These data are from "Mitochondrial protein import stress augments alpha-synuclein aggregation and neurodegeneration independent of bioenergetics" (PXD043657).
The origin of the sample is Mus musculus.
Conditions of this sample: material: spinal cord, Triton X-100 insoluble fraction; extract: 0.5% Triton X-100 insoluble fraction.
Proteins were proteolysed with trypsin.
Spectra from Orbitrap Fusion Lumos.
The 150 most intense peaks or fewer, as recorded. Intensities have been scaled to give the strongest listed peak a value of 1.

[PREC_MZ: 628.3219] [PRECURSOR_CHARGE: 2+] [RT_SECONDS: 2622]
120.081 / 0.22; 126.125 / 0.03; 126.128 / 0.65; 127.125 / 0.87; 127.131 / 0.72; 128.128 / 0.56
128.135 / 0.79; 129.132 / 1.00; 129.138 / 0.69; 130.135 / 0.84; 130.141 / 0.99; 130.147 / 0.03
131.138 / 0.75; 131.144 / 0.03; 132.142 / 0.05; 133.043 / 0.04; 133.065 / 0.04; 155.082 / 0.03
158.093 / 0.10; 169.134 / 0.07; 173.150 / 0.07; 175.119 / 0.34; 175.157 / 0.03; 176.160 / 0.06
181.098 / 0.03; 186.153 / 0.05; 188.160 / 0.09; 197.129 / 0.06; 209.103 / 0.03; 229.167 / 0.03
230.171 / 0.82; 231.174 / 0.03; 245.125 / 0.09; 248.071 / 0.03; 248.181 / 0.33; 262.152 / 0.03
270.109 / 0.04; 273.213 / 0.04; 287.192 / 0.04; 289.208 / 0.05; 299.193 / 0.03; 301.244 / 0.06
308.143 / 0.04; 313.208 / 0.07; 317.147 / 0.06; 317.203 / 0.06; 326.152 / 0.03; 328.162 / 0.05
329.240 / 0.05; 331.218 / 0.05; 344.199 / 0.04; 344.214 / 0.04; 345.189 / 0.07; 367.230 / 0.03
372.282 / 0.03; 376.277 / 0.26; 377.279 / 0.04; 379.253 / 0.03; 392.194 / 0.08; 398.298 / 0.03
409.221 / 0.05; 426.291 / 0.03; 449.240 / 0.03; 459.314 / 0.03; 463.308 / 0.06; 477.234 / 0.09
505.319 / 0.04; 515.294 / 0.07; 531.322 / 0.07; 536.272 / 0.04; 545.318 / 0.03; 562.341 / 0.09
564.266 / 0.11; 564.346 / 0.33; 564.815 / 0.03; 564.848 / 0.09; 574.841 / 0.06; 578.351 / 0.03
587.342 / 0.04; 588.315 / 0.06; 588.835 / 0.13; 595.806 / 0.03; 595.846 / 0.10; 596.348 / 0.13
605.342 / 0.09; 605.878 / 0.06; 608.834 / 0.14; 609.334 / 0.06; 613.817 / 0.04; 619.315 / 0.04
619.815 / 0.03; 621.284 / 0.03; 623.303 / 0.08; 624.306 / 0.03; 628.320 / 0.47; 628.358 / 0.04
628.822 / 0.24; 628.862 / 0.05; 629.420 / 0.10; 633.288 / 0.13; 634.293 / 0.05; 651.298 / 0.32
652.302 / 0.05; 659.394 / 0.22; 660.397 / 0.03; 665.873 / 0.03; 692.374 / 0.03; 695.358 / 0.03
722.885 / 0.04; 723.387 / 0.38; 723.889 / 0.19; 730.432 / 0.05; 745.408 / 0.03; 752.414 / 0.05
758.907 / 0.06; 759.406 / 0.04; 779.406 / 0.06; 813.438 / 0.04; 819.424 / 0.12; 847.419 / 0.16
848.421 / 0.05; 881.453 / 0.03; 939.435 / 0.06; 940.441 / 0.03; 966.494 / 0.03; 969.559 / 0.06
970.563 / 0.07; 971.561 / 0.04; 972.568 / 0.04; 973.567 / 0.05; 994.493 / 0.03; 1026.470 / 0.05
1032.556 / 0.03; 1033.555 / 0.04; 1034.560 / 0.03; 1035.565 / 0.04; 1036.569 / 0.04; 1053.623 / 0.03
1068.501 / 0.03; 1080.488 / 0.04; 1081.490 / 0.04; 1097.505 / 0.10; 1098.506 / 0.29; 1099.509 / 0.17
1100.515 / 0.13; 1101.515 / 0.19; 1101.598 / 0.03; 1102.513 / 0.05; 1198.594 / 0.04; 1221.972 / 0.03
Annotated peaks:
imm. F	120.081
tag reporter	126.125
tag reporter	126.128
tag reporter	127.125
tag reporter	127.131
tag reporter	128.128
tag reporter	128.135
tag reporter	129.132
tag reporter	129.138
tag reporter	130.135
tag reporter	130.141
tag reporter	130.147
tag reporter	131.138
tag reporter	131.144
tag reporter M+1	132.142
imm. C(cam)	133.043
y1-NH3	158.093
y1	175.119
whole tag	230.171
whole tag M+1	231.174
y2-NH3	245.125
y2	262.152
a1	289.208
b1	317.203
PVF internal	344.199
y3-NH3	392.194
y3	409.221
a2	449.240
b2	477.234
a3	536.272
b3	564.266
y5-NH3	588.315
y5	605.342
parent-H2O²⁺	619.315
parent-H2O²⁺ M+1	619.815
a4	623.303
a4 M+1	624.306
parent²⁺	628.320
parent²⁺ M+1	628.822
b4-H2O	633.288
b4-H2O M+1	634.293
b4	651.298
b4 M+1	652.302
y6	692.374
y7	779.406
a6	819.424
b6	847.419
b6 M+1	848.421
y8	939.435
y8 M+1	940.441
a7	966.494
b7	994.493
Interpretation: [TMT6plex]-SC[Carbamidomethyl]SSPVFSR
How sure: very strong
Other candidates: n/a
Modified residues: a TMT 6/10/11-plex tag on the N-terminus and carbamidomethylation on C2 | Formula: C50[13C]4H87N14[15N]O17S | Share of listed intensity explained: 64% | Cleavages seen: 7 of 8 | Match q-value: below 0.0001 | Measured neutral mass: 1254.629 Da | Order taken from the database: P5-V6